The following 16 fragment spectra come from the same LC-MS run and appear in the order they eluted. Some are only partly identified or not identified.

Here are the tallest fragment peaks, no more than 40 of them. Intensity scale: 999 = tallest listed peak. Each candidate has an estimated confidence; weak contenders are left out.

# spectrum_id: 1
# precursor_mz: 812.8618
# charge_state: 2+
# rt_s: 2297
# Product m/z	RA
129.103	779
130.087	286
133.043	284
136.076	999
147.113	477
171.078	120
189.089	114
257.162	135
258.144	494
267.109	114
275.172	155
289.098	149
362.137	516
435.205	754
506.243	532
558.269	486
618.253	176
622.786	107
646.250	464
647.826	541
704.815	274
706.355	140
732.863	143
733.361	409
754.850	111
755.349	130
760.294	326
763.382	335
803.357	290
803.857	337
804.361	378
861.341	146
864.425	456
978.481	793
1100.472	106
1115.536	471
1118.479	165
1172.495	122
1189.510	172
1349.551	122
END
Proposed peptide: DTYEHNTGSLAC(+57.02)QK isolated at M+1, probability 0.99
What each peak is: 129.103 y1-H2O | 130.087 y1-NH3 | 133.043 imm. C(cam) | 136.076 imm. Y | 147.113 y1 | 189.089 a2 | 257.162 y2-H2O | 258.144 y2-NH3 | 267.109 int. EH | 275.172 y2 | 289.098 int. C(+57.02)Q | 362.137 b3-H2O | 435.205 y3 | 506.243 y4 | 558.269 y10 2+ | 618.253 a5 | 622.786 y11 2+ | 646.250 b5 | 706.355 y6 | 754.850 y13 2+ | 755.349 y13 2+ M+1 | 760.294 b6 | 763.382 y7 | 803.357 precursor-H2O 2+ | 803.857 precursor-NH3 2+ | 804.361 precursor-NH3 2+ M+1 | 861.341 b7 | 864.425 y8 | 978.481 y9 | 1100.472 b10-H2O | 1115.536 y10 | 1118.479 b10 | 1172.495 b11-NH3 | 1189.510 b11 | 1349.551 b12

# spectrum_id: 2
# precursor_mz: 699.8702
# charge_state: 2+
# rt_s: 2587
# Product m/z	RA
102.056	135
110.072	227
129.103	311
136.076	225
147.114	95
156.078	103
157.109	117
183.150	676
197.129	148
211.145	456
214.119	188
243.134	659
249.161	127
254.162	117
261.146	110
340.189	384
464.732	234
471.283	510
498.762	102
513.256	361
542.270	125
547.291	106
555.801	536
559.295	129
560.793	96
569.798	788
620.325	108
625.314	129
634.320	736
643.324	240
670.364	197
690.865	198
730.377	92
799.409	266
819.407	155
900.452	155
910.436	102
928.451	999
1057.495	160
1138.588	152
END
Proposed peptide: RPSSNKEEPIEI, probability 0.99
What each peak is: 102.056 imm. E | 183.150 int. PI-CO | 211.145 int. PI | 243.134 y2-H2O | 254.162 b2 | 261.146 y2 | 340.189 int. EPI | 464.732 b8 2+ | 471.283 y4 | 513.256 b9 2+ | 542.270 b5 | 560.793 b10-H2O 2+ | 569.798 b10 2+ | 625.314 b11-H2O 2+ | 634.320 b11 2+ | 670.364 b6 | 690.865 precursor-H2O 2+ | 799.409 b7 | 900.452 a8 | 910.436 b8-H2O | 928.451 b8 | 1138.588 b10

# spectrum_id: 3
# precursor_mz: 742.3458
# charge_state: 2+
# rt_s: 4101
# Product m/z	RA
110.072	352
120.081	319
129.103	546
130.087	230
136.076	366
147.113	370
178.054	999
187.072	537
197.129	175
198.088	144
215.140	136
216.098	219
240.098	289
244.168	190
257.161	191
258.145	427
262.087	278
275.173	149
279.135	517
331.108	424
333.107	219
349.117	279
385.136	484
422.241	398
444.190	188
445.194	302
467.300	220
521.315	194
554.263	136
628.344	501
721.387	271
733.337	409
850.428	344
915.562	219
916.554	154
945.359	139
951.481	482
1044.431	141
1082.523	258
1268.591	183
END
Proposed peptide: QSGEMTEAEVFQK, probability 0.99
What each peak is: 120.081 imm. F | 129.103 y1-H2O | 130.087 y1-NH3 | 147.113 y1 | 187.072 int. GE | 198.088 b2-H2O | 216.098 b2 | 257.161 y2-H2O | 258.145 y2-NH3 | 275.173 y2 | 385.136 b4-NH3 | 422.241 y3 | 521.315 y4 | 721.387 y6 | 733.337 precursor-H2O 2+ | 850.428 y7 | 945.359 b9-H2O | 951.481 y8 | 1044.431 b10-H2O | 1082.523 y9 | 1268.591 y11

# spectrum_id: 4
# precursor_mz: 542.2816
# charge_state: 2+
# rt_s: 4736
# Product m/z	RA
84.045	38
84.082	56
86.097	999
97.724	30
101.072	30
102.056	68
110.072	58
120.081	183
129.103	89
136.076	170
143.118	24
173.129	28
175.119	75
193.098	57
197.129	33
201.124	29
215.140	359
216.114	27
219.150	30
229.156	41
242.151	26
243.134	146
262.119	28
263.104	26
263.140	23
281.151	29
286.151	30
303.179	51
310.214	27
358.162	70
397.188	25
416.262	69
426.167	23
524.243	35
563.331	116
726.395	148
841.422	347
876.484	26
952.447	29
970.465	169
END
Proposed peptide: IEDYFIQR, probability 0.99
What each peak is: 84.045 imm. E-H2O | 86.097 imm. L/I | 101.072 imm. Q | 102.056 imm. E | 120.081 imm. F | 136.076 imm. Y | 175.119 y1 | 215.140 a2 | 242.151 int. IQ | 243.134 b2 | 286.151 y2-NH3 | 303.179 y2 | 358.162 b3 | 416.262 y3 | 426.167 int. DYF | 563.331 y4 | 726.395 y5 | 841.422 y6 | 952.447 y7-H2O | 970.465 y7

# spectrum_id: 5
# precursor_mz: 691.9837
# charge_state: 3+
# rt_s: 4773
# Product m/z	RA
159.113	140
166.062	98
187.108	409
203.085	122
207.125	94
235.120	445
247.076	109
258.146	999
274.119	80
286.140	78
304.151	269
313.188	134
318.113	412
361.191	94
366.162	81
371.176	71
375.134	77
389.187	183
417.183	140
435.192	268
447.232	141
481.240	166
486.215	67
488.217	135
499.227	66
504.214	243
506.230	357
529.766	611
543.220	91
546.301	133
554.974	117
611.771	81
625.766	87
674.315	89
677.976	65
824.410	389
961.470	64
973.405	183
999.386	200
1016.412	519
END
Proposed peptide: (+43.01)-RPSDIC(+57.02)EDPHMFVGGASR, probability 0.25
What each peak is: 361.191 int. FVGG | 366.162 int. PHM | 447.232 y5 | 481.240 y9 2+ | 499.227 b4 | 529.766 y10 2+ | 546.301 y6 | 625.766 b10 2+ | 824.410 y8 | 961.470 y9 | 999.386 b8-NH3 | 1016.412 b8

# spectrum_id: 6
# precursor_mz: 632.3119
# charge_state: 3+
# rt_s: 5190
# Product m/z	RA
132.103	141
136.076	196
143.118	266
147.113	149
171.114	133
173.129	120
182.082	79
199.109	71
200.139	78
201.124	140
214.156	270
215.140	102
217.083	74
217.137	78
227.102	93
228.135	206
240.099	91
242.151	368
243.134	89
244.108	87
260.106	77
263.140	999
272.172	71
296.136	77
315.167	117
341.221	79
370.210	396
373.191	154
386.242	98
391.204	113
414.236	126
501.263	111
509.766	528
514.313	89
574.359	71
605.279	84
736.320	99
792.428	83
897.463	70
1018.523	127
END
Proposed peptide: TGHHTAMGPDGDKLTLPF, probability 0.60
What each peak is: 263.140 y2 | 296.136 b3 | 605.279 b6 | 736.320 b7

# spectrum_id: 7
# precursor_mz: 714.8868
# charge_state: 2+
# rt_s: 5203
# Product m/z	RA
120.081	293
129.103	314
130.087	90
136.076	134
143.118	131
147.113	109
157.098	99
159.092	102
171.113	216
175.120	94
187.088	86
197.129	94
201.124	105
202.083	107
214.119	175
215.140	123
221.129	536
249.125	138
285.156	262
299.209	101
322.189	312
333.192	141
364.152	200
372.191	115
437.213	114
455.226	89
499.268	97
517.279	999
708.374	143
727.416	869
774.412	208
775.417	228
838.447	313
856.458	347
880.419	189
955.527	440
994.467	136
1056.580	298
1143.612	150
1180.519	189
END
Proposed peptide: LGNSTVEPLPSWK isolated at M+1, probability 0.99
What each peak is: 129.103 y1-H2O | 130.087 y1-NH3 | 143.118 a2 | 147.113 y1 | 159.092 imm. W | 171.113 b2 | 201.124 int. TV | 202.083 int. NS | 285.156 b3 | 333.192 y2 | 372.191 b4 | 455.226 b5-H2O | 499.268 y4-H2O | 517.279 y4 | 727.416 y6 | 838.447 y7-H2O | 856.458 y7 | 955.527 y8 | 1056.580 y9 | 1143.612 y10

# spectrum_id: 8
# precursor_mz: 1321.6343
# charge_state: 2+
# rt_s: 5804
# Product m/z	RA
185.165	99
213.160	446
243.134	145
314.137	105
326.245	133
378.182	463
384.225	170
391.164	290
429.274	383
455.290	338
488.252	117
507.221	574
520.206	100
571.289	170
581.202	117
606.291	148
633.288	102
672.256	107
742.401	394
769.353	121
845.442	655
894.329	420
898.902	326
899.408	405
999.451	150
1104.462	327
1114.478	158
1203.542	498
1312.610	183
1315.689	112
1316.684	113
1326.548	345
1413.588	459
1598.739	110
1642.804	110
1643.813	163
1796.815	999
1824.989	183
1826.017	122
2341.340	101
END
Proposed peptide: VLLEFGADPTGKSPDDETYVEC(+57.02)AK isolated at M+1, probability 0.99
What each peak is: 185.165 a2 | 213.160 b2 | 243.134 int. LE | 314.137 int. DPT | 326.245 b3 | 378.182 y3 | 384.225 int. PTGK | 391.164 int. FGAD | 455.290 b4 | 507.221 y4 | 606.291 y5 | 769.353 y6 | 845.442 b8 | 898.902 y16 2+ | 899.408 y16 2+ M+1 | 999.451 y8 | 1114.478 y9 | 1203.542 b22-H2O 2+ | 1312.610 precursor-NH3 2+ | 1315.689 b13 | 1316.684 b13 M+1 | 1326.548 y11 | 1413.588 y12 | 1642.804 b16 | 1643.813 b16 M+1 | 1796.815 y16

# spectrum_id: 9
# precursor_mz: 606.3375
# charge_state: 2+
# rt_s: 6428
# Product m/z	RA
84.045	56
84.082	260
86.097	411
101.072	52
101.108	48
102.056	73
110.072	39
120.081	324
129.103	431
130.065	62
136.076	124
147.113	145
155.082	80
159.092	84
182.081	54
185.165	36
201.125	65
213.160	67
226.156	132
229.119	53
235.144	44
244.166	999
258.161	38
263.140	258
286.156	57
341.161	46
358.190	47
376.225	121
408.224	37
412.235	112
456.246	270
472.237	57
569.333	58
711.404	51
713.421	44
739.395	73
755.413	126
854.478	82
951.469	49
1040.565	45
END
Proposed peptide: (+43.01)-KWVWIPDPK, probability 0.90
What each peak is: 84.082 imm. K-NH3 | 86.097 imm. L/I | 101.108 imm. K | 129.103 y1-H2O | 147.113 y1 | 159.092 imm. W | 226.156 y2-H2O | 244.166 y2 | 258.161 int. WV-CO | 286.156 int. WV | 341.161 b2-NH3 | 358.190 b2 | 456.246 y4 | 472.237 int. WVW | 569.333 y5 | 739.395 b5-NH3 | 755.413 y6 | 854.478 y7 | 951.469 b7-NH3 | 1040.565 y8

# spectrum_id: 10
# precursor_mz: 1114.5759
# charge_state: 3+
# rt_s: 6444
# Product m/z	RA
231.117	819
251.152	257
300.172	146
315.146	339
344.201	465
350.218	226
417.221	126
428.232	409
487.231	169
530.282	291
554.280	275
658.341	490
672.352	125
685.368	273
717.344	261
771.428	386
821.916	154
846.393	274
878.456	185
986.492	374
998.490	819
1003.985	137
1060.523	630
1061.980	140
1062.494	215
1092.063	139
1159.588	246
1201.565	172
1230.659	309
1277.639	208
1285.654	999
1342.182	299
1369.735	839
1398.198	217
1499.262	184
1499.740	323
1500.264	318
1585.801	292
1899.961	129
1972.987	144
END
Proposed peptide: VMIWQIPEHGLHSNISEPLVTLEYHQNR isolated at M+1, probability 0.99
What each peak is: 231.117 b2 | 251.152 int. LH | 300.172 int. IW | 315.146 int. WQ | 344.201 b3 | 417.221 y3 | 428.232 int. IWQ | 530.282 b4 | 554.280 y4 | 658.341 b5 | 685.368 y11 2+ | 717.344 y5 | 771.428 b6 | 821.916 b14 2+ | 846.393 y6 | 878.456 b15 2+ | 986.492 b17 2+ | 1060.523 y8 | 1159.588 y9 | 1285.654 y22 2+ | 1342.182 y23 2+ | 1369.735 y11 | 1499.262 y25 2+ | 1585.801 y13 | 1899.961 y16

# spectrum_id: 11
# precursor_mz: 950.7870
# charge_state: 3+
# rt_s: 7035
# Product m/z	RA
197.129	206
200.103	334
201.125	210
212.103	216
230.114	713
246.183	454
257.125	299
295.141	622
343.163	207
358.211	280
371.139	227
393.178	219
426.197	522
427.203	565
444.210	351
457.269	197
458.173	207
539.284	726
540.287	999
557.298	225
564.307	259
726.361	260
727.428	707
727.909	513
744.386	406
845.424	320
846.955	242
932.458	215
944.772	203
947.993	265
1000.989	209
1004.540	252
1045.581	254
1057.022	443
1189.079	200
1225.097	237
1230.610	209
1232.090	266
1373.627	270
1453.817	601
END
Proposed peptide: QAGMSFDPVESELDLTYSDKFQDVK isolated at M+1, probability 0.60
What each peak is: 200.103 b2 | 246.183 y2 | 257.125 b3 | 371.139 b4-NH3 | 458.173 b5-NH3 | 944.772 precursor-NH3 3+ | 1057.022 y18 2+ | 1230.610 y10

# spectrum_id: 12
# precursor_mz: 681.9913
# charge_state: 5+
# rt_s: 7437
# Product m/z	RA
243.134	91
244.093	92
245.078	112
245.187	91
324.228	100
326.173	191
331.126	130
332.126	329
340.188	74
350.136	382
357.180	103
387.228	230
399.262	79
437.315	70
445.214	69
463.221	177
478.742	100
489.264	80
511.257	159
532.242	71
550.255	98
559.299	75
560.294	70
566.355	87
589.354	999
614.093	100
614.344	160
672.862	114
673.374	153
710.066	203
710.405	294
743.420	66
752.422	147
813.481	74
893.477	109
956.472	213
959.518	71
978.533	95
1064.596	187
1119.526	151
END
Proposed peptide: unknown

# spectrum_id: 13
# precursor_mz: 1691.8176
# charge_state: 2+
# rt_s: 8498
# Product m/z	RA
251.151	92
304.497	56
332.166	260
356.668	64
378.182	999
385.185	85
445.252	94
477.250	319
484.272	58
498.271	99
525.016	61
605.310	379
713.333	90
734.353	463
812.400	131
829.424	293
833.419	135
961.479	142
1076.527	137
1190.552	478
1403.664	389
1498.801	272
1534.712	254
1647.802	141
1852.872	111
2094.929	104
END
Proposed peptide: SLMIGNNVIEDTENGFLMNVNDQVEQVC(+57.02)AK isolated at M+1, probability 0.70 or SLMIGNNVIEDTEN(+0.98)GFLMNVNDQVEQVC(+57.02)AK, probability 0.15
Deamidation and a 13C precursor both add about 1 Da.
What each peak is (best match): 332.166 b3 | 378.182 y3 | 385.185 int. GNNV | 445.252 b4 | 477.250 y4 | 605.310 y5 | 713.333 b7-NH3 | 734.353 y6 | 812.400 b8-NH3 | 829.424 b8 | 833.419 y7 | 961.479 y8 | 1190.552 y10 | 1403.664 y12 | 1534.712 y13 | 1647.802 y14

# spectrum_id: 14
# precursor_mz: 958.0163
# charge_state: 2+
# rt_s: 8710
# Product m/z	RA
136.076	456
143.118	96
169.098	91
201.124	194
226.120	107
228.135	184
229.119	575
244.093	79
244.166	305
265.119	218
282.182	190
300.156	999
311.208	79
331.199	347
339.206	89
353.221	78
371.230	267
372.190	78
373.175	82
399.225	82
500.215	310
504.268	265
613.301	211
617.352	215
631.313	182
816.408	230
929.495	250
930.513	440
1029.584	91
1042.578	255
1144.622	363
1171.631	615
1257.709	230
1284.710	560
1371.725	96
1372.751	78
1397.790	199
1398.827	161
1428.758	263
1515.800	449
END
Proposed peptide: LDAVSGNLDVALEILEDK isolated at M+1, probability 0.99
What each peak is: 201.124 a2 | 228.135 int. NL | 229.119 b2 | 300.156 b3 | 371.230 a4 | 372.190 int. SGNL | 373.175 y3-H2O | 399.225 b4 | 504.268 y4 | 617.352 y5 | 930.513 y8 | 1029.584 y9 | 1144.622 y10 | 1257.709 y11 | 1371.725 y12 | 1428.758 y13 | 1515.800 y14

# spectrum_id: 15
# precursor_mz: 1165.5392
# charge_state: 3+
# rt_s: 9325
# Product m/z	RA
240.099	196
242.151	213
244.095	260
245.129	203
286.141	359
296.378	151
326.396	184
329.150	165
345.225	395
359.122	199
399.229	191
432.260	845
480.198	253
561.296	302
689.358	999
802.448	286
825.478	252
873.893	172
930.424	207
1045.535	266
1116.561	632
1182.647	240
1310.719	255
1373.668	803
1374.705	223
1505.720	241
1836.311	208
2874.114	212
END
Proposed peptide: KLNIDQIEDIQDDMADMMEQANEIQESLGR isolated at M+2, probability 0.55 or KLNIDQIEDIQ(+0.98)DDMADMMEQANEIQESLGR isolated at M+1, probability 0.30
Deamidation and a 13C precursor both add about 1 Da.
What each peak is (best match): 242.151 int. QI | 244.095 int. DQ | 345.225 y3 | 359.122 int. QDD | 432.260 y4 | 561.296 y5 | 689.358 y6 | 802.448 y7 | 825.478 b7 | 1045.535 y9 | 1116.561 y10 | 1182.647 b10 | 1310.719 b11 | 1373.668 y12

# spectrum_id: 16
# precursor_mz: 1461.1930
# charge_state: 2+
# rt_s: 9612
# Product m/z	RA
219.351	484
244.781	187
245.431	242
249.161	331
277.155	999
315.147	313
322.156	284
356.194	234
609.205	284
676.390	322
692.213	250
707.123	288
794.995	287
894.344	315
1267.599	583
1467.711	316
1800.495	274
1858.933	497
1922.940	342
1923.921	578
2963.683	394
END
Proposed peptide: YIITTC(+57.02)MDPWATSIDFVDDLGAIM(+15.99)R isolated at M+1, probability 0.90
What each peak is: 249.161 a2 | 277.155 b2 | 322.156 y2 | 676.390 y6 | 1267.599 y11 | 1467.711 y13 | 1858.933 y17-CH4SO | 1922.940 y17

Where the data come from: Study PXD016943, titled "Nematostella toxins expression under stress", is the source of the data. Source species: Nematostella vectensis. Recorded for this sample: material: whole polyps (3 females pooled); strain: North Carolina population; treatment: control (20 °C, normal conditions). Digestion of the proteins employed trypsin. These are HCD spectra acquired on Q Exactive.